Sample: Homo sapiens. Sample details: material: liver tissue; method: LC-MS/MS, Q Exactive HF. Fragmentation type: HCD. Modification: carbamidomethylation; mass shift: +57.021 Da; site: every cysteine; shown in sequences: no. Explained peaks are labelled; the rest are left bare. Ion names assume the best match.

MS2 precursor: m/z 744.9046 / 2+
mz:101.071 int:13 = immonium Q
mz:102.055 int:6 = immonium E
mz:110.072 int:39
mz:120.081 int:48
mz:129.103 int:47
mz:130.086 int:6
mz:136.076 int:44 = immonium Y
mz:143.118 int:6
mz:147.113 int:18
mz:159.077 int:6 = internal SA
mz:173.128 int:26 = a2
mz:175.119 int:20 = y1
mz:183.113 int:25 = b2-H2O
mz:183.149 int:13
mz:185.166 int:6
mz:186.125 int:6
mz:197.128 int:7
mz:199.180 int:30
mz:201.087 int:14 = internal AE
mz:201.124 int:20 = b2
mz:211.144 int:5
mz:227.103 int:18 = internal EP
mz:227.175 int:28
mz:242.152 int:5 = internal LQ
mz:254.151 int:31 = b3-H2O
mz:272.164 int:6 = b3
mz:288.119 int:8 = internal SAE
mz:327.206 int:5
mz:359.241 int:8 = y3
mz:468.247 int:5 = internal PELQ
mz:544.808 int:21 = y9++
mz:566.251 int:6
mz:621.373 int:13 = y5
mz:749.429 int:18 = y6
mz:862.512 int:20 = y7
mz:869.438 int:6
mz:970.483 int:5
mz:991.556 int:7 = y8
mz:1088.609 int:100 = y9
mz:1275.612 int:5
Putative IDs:
1. LSAEPELQYVALR, probability 0.99
PTMs: none
Molecular formula: C67H109N17O21
Calculated mass: 1487.7984 Da
Mass error: -2.5 ppm
Explained intensity: 60%
Backbone bonds with an ion: 9 of 12
Organism: Homo sapiens
Precursor neutral mass: 1487.795 Da